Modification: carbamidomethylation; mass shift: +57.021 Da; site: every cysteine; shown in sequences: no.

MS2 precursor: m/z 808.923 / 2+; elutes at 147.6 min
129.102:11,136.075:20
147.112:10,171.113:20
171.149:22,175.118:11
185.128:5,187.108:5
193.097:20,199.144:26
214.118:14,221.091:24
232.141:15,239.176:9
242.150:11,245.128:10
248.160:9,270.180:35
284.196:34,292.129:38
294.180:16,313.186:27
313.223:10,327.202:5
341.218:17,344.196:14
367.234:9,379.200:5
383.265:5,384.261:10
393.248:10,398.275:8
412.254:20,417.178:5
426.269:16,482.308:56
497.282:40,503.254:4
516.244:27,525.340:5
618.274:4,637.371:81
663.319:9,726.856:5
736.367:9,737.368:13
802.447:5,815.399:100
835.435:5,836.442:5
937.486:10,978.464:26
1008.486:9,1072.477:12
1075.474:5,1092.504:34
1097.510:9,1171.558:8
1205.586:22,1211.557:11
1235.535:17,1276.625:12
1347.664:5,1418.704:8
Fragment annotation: 175.118 is y1 +R, 232.141 is y2 +G, 503.254 is y5 +AAE, 815.399 is y8 +PSQ, 978.464 is y9 +Y, 1092.504 is y10 +N, 1205.586 is y11 +L, 1276.625 is y12 +A, 1347.664 is y13 +A, 1418.704 is y14 +A, 199.144 is b2 +VV, 270.180 is b3 +A, 341.218 is b4 +A, 412.254 is b5 +A, 525.340 is b6 +L, 802.447 is b8 +NY, 1075.474 is y10-NH3, 171.149 is a2, 313.223 is a4, 384.261 is a5, 214.118 is int(AAA), 242.150 is int(VAA), 313.186 is int(VAAA), 327.202 is int(AAAL), 136.075 is immonium Y
Assignment: VVAAALNYPSQAAEGR
Confidence: 99%
Mods: none
Calculated monoisotopic mass: 1615.8318 Da
Backbone bonds with an ion: 10 of 15
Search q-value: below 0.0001
Source protein: oxaloacetate tautomerase (TRIADDRAFT_32597, B3SB69)
Protein positions: 11-26
Precursor neutral mass: 1615.831 Da
Probably mixed in: GYALNCTVASQAMTK, 2+, precursor 807.89. Ions: 147.112 is y1, 221.091 is b2, 248.160 is y2, 292.129 is b3, 379.200 is y3, 736.367 is y7, 835.435 is y8

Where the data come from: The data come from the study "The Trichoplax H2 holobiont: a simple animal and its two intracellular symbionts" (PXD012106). Source organism: Trichoplax sp. H2. Experimental condition: material: whole animals. Protease: trypsin. Fragmentation by HCD; spectra measured on Q Exactive.